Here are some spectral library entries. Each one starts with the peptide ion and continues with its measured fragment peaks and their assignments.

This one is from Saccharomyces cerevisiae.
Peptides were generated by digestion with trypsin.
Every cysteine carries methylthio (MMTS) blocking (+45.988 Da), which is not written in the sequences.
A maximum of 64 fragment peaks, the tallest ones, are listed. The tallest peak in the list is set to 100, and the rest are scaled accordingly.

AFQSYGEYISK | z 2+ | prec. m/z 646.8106
<peaks>
101.071,40 [imm(Q)]
110.072,13
120.081,49 [imm(F)]
129.103,32 [y1-H2O+]
130.087,10 [y1-NH3+]
136.076,83 [imm(Y)]
141.103,8
147.114,20 [y1+]
159.114,13
169.098,8
175.120,16
185.165,27
191.119,43 [a2+]
201.071,7
201.124,9
213.161,14
219.113,12 [b2+]
234.146,19 [y2+]
235.110,32
235.146,69
240.136,6
263.105,16
263.141,20
276.136,7
322.190,8
342.204,6
345.228,7
347.231,10 [y3+]
350.135,10 [int(YGE)]
404.232,9
416.214,6
419.161,7
466.256,22
510.292,13 [y4+]
517.313,9
528.755,12 [y9-H2O++]
558.332,11
564.315,8
584.809,9
588.350,11
629.335,7
639.335,6 [y5+]
675.380,23
689.365,7
693.310,8
696.359,24 [y6+]
714.422,10
763.413,17
834.451,13
852.429,13
859.425,16 [y7+]
903.440,44
931.507,33
946.455,35 [y8+]
951.490,8
974.507,6
1014.466,10
1032.484,100
1057.482,11 [y9-NH3+]
1071.556,6
1074.524,7 [y9+]
1080.518,16
1081.504,10
1131.549,15
</peaks>
How sure: very high, 99%

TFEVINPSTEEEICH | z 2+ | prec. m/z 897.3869
<peaks>
101.072,10
104.053,12
110.072,31 [imm(H)]
120.081,65 [imm(F)]
129.103,21
130.087,8
136.076,45
147.114,15
156.077,17 [y1+]
159.092,10
173.129,8
175.120,24
183.114,9
201.070,11
201.124,17 [int(EV-CO)]
221.129,73 [a2+]
227.103,8
228.136,10 [int(IN)]
229.119,14 [int(EV)]
249.125,72 [b2+]
277.119,11 [int(FE)]
305.075,10 [y2+]
376.186,9 [int(FEV)]
378.168,100 [b3+]
418.160,13 [y3+]
449.245,12
454.277,19
477.239,43 [b4+]
566.367,8
567.372,11
673.268,22 [int(PSTEEE)]
676.244,9 [y5+]
678.328,17
769.457,12
786.341,17
787.322,15
841.389,17
880.449,14
881.403,12
900.400,14
924.432,12
926.383,9
942.440,12
980.529,9
993.358,10
1027.412,22
1044.552,14
1045.531,9
1072.405,11 [y9-H2O+]
1090.421,81 [y9+]
1127.619,14
1140.501,20
1191.606,11
1192.608,11
1204.467,36 [y10+]
1211.535,22
1262.632,8
1282.600,12
1296.545,16
1314.562,13
1315.542,9
1317.551,23 [y11+]
1397.618,9
1498.664,9
</peaks>
How sure: very high, 99%

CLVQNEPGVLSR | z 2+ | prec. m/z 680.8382
<peaks>
101.071,5 [imm(Q)]
110.072,100
120.081,33
129.103,8
130.087,5
136.076,12
147.114,7
156.078,3
159.093,4
159.113,5
173.129,8
175.120,12 [y1+]
177.102,4
201.124,5
207.089,6
221.130,5
225.099,5
228.136,5
235.095,19 [a2+]
249.124,3
252.109,16
262.153,3 [y2+]
263.090,22 [b2+]
266.162,4
284.173,6
292.130,3
339.141,3
345.215,4
375.167,3
375.236,4 [y3+]
456.264,3
491.265,4 [y9-H2O++]
518.247,5
547.306,5
628.380,36 [y6+]
635.798,4
653.256,3
654.393,3
661.769,6
662.265,7
663.259,3
685.824,5
686.322,5
735.365,25
757.424,9 [y7+]
787.868,3
788.369,4
831.381,4
831.886,6
871.467,25 [y8+]
898.428,25
934.487,3
982.505,8 [y9-NH3+]
999.528,18 [y9+]
1030.572,3
1035.490,10
1036.487,10
1098.604,7 [y10+]
1122.519,10
1123.525,11
1269.578,4
1270.582,6
1271.602,3
1371.645,4
</peaks>
How sure: very high, 99%

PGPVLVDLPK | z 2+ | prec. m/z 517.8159
<peaks>
120.081,86
127.087,38 [a2+]
129.103,18 [y1-H2O+]
136.076,22
141.103,12
145.098,29
147.113,23 [y1+]
155.082,67 [b2+]
159.093,46
159.113,24
169.098,14
169.134,50
173.093,24
175.120,14
187.108,32
191.118,11
197.129,32
201.124,11
202.084,21
217.083,39
219.150,21
226.156,20 [y2-H2O+]
244.167,93 [y2+]
254.152,11 [int(GPV)]
256.131,12
274.142,10
275.142,12
288.204,40
310.213,12 [int(PVL)]
320.163,16
323.210,19 [a4+]
328.188,14 [int(LVD)]
330.167,15
331.171,21
351.204,22 [b4+]
357.251,28 [y3+]
386.176,17
394.725,21
400.192,14
432.702,18
440.781,62 [y8++]
460.253,14
464.290,15 [b5+]
472.276,20 [y4+]
499.265,10
524.309,19 [int(PVLVD)]
531.291,34
563.355,11 [b6+]
571.347,36 [y5+]
601.369,12
620.355,21
644.376,40
678.385,23 [b7+]
684.432,100 [y6+]
691.391,26
694.420,14
715.412,34
730.412,11
767.341,18
783.500,40 [y7+]
788.445,43
862.484,29
880.556,36 [y8+]
937.577,77 [y9+]
</peaks>
How sure: very high, 99%